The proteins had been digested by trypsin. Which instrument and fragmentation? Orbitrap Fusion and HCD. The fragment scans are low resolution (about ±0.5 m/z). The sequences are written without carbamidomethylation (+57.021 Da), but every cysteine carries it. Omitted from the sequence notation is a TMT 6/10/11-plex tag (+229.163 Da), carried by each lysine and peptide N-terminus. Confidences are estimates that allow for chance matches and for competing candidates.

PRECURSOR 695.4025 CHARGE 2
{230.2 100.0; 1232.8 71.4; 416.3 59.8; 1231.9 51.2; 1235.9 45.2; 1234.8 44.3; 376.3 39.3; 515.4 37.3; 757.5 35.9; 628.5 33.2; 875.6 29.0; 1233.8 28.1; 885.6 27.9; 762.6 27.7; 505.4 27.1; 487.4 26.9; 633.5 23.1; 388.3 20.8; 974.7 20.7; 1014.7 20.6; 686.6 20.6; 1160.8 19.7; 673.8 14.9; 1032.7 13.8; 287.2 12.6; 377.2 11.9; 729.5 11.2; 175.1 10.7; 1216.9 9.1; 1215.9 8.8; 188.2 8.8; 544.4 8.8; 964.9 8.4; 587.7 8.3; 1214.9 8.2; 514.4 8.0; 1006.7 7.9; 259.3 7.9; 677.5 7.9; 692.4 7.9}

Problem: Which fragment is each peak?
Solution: y1 +K (376.3), y2 +E (505.4), y3 +Q (633.5), y4 +E (762.6), y5 +L (875.6), y6 +V (974.7), b1 +G (287.2), b2 +E (416.3), b3 +V (515.4), b4 +L (628.5), b5 +E (757.5), b6 +Q (885.6), b7 +E (1014.7), a1 (259.3), a2 (388.3), a5 (729.5), a3 or y2-H2O (487.4), p-H2O++ (686.6), y1 13C (377.2)

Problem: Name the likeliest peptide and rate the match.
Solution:
* GEVLEQEK - very high, 99%

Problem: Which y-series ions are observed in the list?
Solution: y1, y2, y3, y4, y5 and y6.

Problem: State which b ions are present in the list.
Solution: b1, b2, b3, b4, b5, b6 and b7.